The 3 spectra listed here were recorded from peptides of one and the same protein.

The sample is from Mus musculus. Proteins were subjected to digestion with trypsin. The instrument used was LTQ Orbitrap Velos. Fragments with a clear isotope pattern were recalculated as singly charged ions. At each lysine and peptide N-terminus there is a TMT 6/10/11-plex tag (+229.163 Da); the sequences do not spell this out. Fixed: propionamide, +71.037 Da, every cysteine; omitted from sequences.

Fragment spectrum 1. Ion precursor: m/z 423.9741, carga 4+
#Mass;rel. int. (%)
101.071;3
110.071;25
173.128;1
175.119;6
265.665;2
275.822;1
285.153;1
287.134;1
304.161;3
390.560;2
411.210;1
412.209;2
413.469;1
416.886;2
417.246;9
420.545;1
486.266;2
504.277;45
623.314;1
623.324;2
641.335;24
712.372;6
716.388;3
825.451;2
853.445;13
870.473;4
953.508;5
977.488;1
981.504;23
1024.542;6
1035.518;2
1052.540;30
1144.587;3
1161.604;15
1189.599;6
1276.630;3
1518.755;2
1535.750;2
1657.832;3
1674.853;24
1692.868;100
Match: GSRGQ(deam)HQAHSLER
Confidence in the match: very strong
Fragment ions: 101.07 is imm. Q, 110.07 is imm. H, 175.12 is y1, 265.67 is b3(2+), 285.15 is b6(3+), 287.13 is y2-17, 304.16 is y2, 412.21 is y7-17(2+), 417.25 is y3, 486.27 is y4-18, 504.28 is y4, 623.32 is y5-18, 641.34 is y5, 712.37 is y6, 716.39 is b5, 825.45 is a6, 853.45 is b6, 953.51 is a7, 977.49 is y8, 981.50 is b7, 1024.54 is a8, 1035.52 is b8-17, 1052.54 is b8, 1161.60 is a9, 1189.60 is b9, 1276.63 is b10, 1518.76 is b12, 1692.87 is prec

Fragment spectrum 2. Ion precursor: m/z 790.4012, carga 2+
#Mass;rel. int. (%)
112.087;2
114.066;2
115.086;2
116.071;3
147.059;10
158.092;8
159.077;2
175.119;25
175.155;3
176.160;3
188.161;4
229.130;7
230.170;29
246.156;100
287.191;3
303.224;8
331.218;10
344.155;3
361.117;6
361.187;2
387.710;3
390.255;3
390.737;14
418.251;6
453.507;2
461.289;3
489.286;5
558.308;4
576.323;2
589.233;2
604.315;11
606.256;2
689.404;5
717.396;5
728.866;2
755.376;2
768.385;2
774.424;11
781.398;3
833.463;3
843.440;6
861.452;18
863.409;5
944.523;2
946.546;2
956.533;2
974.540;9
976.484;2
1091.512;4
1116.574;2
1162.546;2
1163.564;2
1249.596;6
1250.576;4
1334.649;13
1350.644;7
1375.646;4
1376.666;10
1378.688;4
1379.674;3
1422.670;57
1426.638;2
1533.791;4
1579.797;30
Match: TSAS(fo)IGSLCADAR
Confidence in the match: strong
Fragment ions: 112.09 is imm. R-17, 158.09 is y1-17, 159.08 is SA internal, 175.12 is y1, 229.13 is y2-17, 230.17 is tag ion, 246.16 is y2, 303.22 is a1, 331.22 is b1, 344.16 is y3-17, 361.12 is CAD internal, 361.19 is y3, 390.26 is a2, 418.25 is b2, 461.29 is a3, 489.29 is b3, 576.32 is a4, 589.23 is y5-17, 604.32 is b4, 606.26 is y5, 689.40 is a5, 717.40 is b5, 774.42 is b6, 781.40 is prec-18(2+), 833.46 is a7, 843.44 is b7-18, 861.45 is b7, 863.41 is y8, 946.55 is a8, 956.53 is b8-18, 974.54 is b8, 976.48 is y9, 1091.51 is y10, 1162.55 is y11, 1249.60 is y12, 1334.65 is b11, 1579.80 is prec

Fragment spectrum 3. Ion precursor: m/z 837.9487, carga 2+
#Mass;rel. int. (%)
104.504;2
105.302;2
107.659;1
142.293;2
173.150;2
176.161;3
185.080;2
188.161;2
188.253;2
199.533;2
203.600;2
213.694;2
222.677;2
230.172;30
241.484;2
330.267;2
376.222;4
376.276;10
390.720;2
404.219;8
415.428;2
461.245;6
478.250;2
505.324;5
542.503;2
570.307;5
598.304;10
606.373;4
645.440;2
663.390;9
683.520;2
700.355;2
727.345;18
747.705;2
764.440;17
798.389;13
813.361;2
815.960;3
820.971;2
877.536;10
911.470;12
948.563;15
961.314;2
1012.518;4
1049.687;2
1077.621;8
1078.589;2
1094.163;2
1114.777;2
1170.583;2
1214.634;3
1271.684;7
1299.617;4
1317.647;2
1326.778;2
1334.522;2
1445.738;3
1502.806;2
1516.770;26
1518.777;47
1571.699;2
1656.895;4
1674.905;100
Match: CGHEALTGTEK
Confidence in the match: very strong
Fragment ions: 230.17 is tag ion, 376.22 is a1, 376.28 is y1, 404.22 is b1, 461.25 is b2, 505.32 is y2, 570.31 is a3, 598.30 is b3, 606.37 is y3, 663.39 is y4, 727.35 is b4, 764.44 is y5, 798.39 is b5, 877.54 is y6, 911.47 is b6, 948.56 is y7, 1012.52 is b7, 1077.62 is y8, 1170.58 is b9, 1271.68 is y10, 1299.62 is b10, 1674.91 is prec

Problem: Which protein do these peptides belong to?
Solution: Myelin proteolipid protein (Plp1, P60202).

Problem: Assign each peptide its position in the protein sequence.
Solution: CGHEALTGTEK (35-45), GSRGQHQAHSLER (125-137), TSASIGSLCADAR (193-205).

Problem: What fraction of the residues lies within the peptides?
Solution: Of 277 residues, they cover 37 (13%).